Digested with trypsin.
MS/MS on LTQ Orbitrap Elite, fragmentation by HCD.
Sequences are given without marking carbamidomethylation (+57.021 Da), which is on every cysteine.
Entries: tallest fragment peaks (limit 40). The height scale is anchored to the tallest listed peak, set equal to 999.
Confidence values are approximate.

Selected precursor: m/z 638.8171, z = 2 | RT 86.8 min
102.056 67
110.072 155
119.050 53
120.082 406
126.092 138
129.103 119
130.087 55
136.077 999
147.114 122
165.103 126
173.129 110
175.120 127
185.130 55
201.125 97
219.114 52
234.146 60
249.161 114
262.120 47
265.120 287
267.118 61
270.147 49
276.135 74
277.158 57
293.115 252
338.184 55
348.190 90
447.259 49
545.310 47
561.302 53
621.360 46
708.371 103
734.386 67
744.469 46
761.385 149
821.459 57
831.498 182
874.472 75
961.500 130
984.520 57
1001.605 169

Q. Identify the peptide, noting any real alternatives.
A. YEYLFNVNSK
Est. probability: 99%

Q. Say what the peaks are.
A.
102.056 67 E immonium
110.072 155 ?
119.050 53 ?
120.082 406 F immonium
126.092 138 ?
129.103 119 y(1)-H2O
130.087 55 y(1)-NH3
136.077 999 Y immonium
147.114 122 y(1)
165.103 126 ?
173.129 110 ?
175.120 127 ?
185.130 55 ?
201.125 97 ?
219.114 52 ?
234.146 60 y(2)
249.161 114 internal-YL-CO
262.120 47 internal-FN
265.120 287 a(2)
267.118 61 ?
270.147 49 ?
276.135 74 ?
277.158 57 internal-YL
293.115 252 b(2)
338.184 55 ?
348.190 90 y(3)
447.259 49 y(4)
545.310 47 ?
561.302 53 y(5)
621.360 46 ?
708.371 103 y(6)
734.386 67 ?
744.469 46 ?
761.385 149 ?
821.459 57 y(7)
831.498 182 ?
874.472 75 ?
961.500 130 ?
984.520 57 y(8)
1001.605 169 ?

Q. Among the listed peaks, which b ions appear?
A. b2.

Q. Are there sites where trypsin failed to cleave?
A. None present.